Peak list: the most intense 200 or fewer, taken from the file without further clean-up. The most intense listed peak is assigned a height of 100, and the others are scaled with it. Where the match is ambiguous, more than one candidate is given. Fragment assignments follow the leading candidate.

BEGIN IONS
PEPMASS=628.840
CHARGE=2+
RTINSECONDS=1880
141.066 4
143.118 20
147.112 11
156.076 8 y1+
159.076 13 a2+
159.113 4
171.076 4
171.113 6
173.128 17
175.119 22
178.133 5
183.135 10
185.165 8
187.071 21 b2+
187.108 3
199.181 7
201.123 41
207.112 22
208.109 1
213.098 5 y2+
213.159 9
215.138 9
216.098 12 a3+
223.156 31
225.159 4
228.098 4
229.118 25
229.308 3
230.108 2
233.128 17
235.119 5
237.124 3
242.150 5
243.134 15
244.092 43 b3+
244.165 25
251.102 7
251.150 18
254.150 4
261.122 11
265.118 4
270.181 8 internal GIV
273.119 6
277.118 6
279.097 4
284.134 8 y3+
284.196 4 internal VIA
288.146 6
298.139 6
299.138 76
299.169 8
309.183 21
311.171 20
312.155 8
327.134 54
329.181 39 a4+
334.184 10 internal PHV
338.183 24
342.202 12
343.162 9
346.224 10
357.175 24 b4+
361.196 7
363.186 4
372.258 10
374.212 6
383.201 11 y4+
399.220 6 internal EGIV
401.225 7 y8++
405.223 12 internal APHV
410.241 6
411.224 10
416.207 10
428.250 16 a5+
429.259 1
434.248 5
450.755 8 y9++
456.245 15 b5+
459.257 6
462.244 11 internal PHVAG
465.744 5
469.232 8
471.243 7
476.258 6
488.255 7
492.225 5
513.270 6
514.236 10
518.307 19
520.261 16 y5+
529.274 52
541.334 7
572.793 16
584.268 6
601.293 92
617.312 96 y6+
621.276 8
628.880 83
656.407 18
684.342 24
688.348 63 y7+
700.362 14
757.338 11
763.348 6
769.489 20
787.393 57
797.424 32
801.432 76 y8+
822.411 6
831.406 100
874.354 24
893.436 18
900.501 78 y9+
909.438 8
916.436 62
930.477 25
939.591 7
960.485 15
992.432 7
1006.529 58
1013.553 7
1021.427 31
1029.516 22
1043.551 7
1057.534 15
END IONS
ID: GEGIVIAPHVAGH - 0.99
Chemical formula: C56H89N17O16; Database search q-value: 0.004; Precursor neutral mass: 1255.665 Da; Specificity: one end was not made by the enzyme; Order not shown by the fragments: G1-E2

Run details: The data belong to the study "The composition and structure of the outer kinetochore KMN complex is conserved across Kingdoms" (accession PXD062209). The sample originates from Arabidopsis thaliana. Sample details: material: cell suspension culture; extract: GSrhino affinity purification, on-bead digest. The protein sample was treated with trypsin for digestion. The experiment used Q Exactive as its mass spectrometer.